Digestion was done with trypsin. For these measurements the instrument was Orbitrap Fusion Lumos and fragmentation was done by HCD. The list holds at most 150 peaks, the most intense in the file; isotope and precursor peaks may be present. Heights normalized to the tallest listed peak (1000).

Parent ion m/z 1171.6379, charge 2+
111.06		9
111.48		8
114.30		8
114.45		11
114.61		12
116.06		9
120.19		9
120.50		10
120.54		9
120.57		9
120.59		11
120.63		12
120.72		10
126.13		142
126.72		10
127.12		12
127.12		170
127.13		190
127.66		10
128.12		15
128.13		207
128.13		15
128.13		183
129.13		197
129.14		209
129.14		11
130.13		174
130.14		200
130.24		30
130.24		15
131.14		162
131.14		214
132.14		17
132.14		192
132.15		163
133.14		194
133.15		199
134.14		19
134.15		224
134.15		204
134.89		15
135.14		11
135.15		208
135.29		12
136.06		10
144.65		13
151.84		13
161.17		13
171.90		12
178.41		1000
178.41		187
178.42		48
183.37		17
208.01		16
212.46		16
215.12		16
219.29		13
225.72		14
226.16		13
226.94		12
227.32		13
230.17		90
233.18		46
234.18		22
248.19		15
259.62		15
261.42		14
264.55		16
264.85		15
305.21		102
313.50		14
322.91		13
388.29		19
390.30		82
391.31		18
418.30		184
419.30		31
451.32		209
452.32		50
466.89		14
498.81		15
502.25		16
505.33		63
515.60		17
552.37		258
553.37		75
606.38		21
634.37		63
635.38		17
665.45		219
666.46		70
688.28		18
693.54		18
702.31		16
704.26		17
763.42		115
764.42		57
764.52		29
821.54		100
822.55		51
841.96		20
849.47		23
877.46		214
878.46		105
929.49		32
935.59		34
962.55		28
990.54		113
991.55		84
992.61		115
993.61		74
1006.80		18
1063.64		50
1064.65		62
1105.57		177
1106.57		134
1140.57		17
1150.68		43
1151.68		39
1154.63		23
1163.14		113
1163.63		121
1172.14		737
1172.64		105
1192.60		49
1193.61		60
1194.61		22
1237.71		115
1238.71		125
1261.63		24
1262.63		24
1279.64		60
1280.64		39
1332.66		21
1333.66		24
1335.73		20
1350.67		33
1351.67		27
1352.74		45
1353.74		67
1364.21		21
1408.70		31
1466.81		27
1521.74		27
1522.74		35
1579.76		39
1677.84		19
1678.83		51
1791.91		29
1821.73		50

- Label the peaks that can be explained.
    451.32 y1
  552.37 y2
  665.45 y3
  764.52 y4
  821.54 y5
  935.59 y6
  992.61 y7
  1063.64 y8
  1150.68 y9
  1237.71 y10
  1352.74 y11
  418.30 b1
  505.33 b2
  634.37 b3
  763.42 b4
  877.46 b5
  990.54 b6
  1105.57 b7
  1192.60 b8
  1279.64 b9
  1350.67 b10
  1521.74 b12
  1677.84 b14
  1261.63 b9-H2O
  1332.66 b10-H2O
  390.30 a1
  606.38 a3
  849.47 a5
  962.55 a6
  1163.14 parent-NH3²⁺
  305.21 intact tag
  126.13 reporter ion
  127.12 reporter ion
  127.12 reporter ion
  127.13 reporter ion
  128.12 reporter ion
  128.13 reporter ion
  128.13 reporter ion
  128.13 reporter ion
  129.13 reporter ion
  129.14 reporter ion
  129.14 reporter ion
  130.13 reporter ion
  130.14 reporter ion
  131.14 reporter ion
  131.14 reporter ion
  132.14 reporter ion
  132.14 reporter ion
  132.15 reporter ion
  133.14 reporter ion
  133.15 reporter ion
  134.14 reporter ion
  134.15 reporter ion
  134.15 reporter ion
  135.15 reporter ion
  391.31 a1 isotope
  419.30 b1 isotope
  452.32 y1 isotope
  553.37 y2 isotope
  635.38 b3 isotope
  666.46 y3 isotope
  764.42 b4 isotope
  822.55 y5 isotope
  878.46 b5 isotope
  991.55 b6 isotope
  993.61 y7 isotope
  1064.65 y8 isotope
  1106.57 b7 isotope
  1151.68 y9 isotope
  1163.63 parent-NH3²⁺ isotope
  1193.61 b8 isotope
  1194.61 b8 2nd isotope
  1238.71 y10 isotope
  1262.63 b9-H2O isotope
  1280.64 b9 isotope
  1333.66 b10-H2O isotope
  1351.67 b10 isotope
  1353.74 y11 isotope
  1522.74 b12 isotope

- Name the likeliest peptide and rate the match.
  [TMTpro]-LSEENIDSSAGNGVLTK[TMTpro]
Confidence: 99%

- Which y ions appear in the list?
  y1, y2, y3, y4, y5, y6, y7, y8, y9, y10 and y11.